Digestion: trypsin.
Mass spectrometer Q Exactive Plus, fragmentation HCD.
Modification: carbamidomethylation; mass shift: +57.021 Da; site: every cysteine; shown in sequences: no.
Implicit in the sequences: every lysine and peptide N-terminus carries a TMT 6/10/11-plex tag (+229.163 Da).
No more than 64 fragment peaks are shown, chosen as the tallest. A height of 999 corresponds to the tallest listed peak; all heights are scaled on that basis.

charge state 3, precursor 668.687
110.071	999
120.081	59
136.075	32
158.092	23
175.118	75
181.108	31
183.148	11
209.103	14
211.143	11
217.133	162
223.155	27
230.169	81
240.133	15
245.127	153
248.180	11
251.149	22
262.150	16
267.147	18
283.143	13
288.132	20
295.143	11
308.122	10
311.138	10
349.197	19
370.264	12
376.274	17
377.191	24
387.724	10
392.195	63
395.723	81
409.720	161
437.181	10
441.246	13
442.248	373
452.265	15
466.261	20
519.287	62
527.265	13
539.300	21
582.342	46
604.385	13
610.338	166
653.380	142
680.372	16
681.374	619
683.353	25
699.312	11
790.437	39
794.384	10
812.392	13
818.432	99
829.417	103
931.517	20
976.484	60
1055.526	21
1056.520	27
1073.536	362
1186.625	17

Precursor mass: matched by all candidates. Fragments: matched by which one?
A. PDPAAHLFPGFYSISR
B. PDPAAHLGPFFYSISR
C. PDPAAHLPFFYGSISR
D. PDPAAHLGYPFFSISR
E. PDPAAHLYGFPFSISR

C

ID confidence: 99%
Fragment ions:
110.071,Imm-H
120.081,Imm-F
136.075,Imm-Y
158.092,y1-NH3
175.118,y1
181.108,internal AH-CO
183.148,internal LP-CO
209.103,internal AH
211.143,internal LP
217.133,internal PF-CO
223.155,internal HL-CO
230.169,intact tag
240.133,internal PAA
245.127,internal PF
251.149,internal HL
262.150,y2
267.147,internal FF-CO
283.143,internal FY-CO
295.143,internal FF
308.122,internal YGS
311.138,internal FY
377.191,internal PAAH
392.195,internal PFF
409.720,b6^2+
442.248,b2
466.261,b7^2+
519.287,y5
539.300,b3
582.342,a4
610.338,b4
653.380,a5
681.374,b5
699.312,internal PFFYGS
790.437,a6
812.392,y7-NH3
818.432,b6
829.417,y7
931.517,b7
976.484,y8
1055.526,y9-H2O
1056.520,y9-NH3
1073.536,y9
1186.625,y10